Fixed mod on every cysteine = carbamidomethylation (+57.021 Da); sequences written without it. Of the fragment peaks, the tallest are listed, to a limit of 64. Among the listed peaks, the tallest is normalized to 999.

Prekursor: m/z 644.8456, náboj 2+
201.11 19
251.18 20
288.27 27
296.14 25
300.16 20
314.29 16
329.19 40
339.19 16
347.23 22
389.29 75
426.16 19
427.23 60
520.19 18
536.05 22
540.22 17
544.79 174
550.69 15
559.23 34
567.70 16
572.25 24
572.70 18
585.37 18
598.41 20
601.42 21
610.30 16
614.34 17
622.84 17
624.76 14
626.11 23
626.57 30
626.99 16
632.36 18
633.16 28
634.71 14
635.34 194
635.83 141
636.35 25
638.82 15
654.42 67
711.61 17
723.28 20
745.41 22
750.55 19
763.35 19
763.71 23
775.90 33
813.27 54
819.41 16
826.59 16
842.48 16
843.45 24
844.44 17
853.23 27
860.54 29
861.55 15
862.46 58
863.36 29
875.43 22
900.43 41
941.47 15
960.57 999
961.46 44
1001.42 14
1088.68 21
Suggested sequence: SLKPLDMDTLR (secure, 99%)
Error: -7.0 ppm; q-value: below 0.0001; Protein match: Transketolase-like pyrimidine-binding domain-containing protein (AB1Y20_007829, A0AB34ISY3); Measured neutral mass: 1287.677 Da; Residues the ladder does not order: P4-D6, M7-D8, L10-R11
Peak assignments: y2 = 288.27, b3 = 329.19, y3 = 389.29, y9++ = 544.79, y10++ = 601.42, y5 = 635.34, p-H2O++ = 635.83, b6 = 654.42, b8 = 900.43, y8 = 960.57, y8 iso1 = 961.46, y9 = 1088.68

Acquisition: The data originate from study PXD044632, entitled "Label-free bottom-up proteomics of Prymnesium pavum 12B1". The origin of the sample is Prymnesium parvum. Recorded for this sample: strain: 12B1; material: lyophilized cell pellet; extract: tryptic peptides (urea/SDS lysate). Digestion of the proteins employed trypsin. MS instrument: Orbitrap Fusion | fragmentation: CID. Expect fragment mass errors of up to 0.5 m/z.